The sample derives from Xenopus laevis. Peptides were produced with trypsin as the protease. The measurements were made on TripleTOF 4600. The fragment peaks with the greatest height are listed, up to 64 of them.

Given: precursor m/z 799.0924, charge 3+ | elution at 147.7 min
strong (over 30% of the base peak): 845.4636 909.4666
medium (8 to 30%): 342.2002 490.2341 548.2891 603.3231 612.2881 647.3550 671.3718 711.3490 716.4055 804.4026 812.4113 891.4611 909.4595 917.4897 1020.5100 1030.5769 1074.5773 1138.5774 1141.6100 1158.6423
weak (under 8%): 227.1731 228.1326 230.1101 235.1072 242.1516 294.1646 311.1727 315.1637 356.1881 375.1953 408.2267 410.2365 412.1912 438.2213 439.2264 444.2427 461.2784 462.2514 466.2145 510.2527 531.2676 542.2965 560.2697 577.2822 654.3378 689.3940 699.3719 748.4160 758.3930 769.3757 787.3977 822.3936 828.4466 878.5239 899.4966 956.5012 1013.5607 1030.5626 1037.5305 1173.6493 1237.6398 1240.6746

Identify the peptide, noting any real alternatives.
LLDFGGLSNLQVTQPTVGM[Oxidation]NFK
Confidence in the match: 99%

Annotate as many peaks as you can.
408.2267 [y3]; 612.2881 [y5]; 711.3490 [y6]; 356.1881 [y6++]; 812.4113 [y7]; 909.4595 [y8]; 1037.5305 [y9]; 1138.5774 [y10]; 1237.6398 [y11]; 227.1731 [b2]; 342.2002 [b3]; 603.3231 [b6]; 716.4055 [b7]; 917.4897 [b9]; 1030.5626 [b10]; 1158.6423 [b11]; 548.2891 [y5-CH4SO]; 647.3550 [y6-CH4SO]; 845.4636 [y8-CH4SO]; 891.4611 [y8-H2O]; 1020.5100 [y9-NH3]; 510.2527 [y9-H2O++]; 1013.5607 [b10-NH3]; 1141.6100 [b11-NH3]; 1240.6746 [b12-NH3]

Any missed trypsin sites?
Missed cleavages: none.

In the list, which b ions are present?
b2, b3, b6, b7, b9, b10 and b11.

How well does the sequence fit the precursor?
Expected m/z 799.0824; deviation +12.5 ppm.